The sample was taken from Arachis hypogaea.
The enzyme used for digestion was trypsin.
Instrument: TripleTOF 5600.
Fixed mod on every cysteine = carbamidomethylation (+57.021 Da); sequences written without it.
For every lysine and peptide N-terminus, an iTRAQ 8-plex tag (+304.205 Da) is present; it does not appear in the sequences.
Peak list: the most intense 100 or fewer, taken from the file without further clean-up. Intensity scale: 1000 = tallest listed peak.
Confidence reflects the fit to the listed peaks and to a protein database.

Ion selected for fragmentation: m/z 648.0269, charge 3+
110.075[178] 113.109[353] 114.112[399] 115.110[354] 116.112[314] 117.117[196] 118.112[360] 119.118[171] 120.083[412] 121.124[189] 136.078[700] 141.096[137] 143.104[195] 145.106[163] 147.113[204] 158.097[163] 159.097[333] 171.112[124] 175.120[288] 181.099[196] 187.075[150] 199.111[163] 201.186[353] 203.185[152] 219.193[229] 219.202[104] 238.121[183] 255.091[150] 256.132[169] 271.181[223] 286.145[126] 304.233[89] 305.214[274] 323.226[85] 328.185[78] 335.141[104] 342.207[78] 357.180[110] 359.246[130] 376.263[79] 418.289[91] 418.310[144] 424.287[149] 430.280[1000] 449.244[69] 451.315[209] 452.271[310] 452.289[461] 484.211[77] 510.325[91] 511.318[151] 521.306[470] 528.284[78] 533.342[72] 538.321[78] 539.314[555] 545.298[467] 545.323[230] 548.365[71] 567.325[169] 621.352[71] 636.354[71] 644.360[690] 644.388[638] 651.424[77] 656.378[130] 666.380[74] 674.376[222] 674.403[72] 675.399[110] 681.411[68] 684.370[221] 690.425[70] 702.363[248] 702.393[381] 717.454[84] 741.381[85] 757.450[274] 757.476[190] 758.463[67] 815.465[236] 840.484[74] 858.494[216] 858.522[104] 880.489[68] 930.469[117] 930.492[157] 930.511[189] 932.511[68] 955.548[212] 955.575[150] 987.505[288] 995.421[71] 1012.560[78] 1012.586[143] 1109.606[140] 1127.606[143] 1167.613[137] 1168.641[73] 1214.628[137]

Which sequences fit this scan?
{"FSYLN[Deamidated]GPTIVDAALR": "99%"}

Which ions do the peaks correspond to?
175.120 = y1+ | 359.246 = y3+ | 430.280 = y4+ | 545.298 = y5+ | 644.360 = y6+ | 757.450 = y7+ | 858.494 = y8+ | 955.548 = y9+ | 1012.586 = y10+ | 1127.606 = y11+ | 702.393 = y13++ | 452.289 = b1+ | 539.314 = b2+ | 702.363 = b3+ | 815.465 = b4+ | 930.492 = b5+ | 987.505 = b6+ | 271.181 = y2-NH3+ | 342.207 = y3-NH3+ | 528.284 = y5-NH3+ | 840.484 = y8-H2O+ | 1109.606 = y11-H2O+ | 521.306 = b2-H2O+ | 684.370 = b3-H2O+ | 1167.613 = b8-H2O+ | 424.287 = a1+ | 511.318 = a2+ | 674.376 = a3+ | 238.121 = int. GPT-H2O | 256.132 = int. GPT | 328.185 = int. IVD | 357.180 = int. VDAA | 136.078 = immonium Y | 305.214 = intact tag | 113.109 = reporter | 114.112 = reporter | 115.110 = reporter | 116.112 = reporter | 117.117 = reporter | 118.112 = reporter | 119.118 = reporter